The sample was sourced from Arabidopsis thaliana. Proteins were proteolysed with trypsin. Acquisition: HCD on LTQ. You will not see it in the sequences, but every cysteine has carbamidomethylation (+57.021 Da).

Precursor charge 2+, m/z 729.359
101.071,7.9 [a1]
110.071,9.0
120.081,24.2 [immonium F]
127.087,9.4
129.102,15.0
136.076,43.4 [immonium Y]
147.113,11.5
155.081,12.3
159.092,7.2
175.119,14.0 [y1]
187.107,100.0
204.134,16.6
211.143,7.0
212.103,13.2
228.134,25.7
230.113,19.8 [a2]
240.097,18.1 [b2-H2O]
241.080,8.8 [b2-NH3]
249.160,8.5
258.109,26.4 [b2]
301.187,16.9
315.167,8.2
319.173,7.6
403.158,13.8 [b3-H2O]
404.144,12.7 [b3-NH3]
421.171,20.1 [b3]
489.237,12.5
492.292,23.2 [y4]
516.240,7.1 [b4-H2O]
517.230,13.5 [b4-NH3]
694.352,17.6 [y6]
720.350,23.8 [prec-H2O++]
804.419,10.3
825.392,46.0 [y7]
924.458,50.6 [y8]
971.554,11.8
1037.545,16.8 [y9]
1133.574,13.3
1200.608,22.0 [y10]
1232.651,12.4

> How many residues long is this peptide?
A total of 12 residues.

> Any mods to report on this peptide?
No modification to report.

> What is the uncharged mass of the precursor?
The neutral mass is 1456.703 Da, from (m/z − 1.00728) × 2.

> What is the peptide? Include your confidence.
QEYIVMSDGLFR
Confidence: confident

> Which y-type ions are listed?
y1, y4, y6, y7, y8, y9 and y10.

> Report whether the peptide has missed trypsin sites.
None were missed.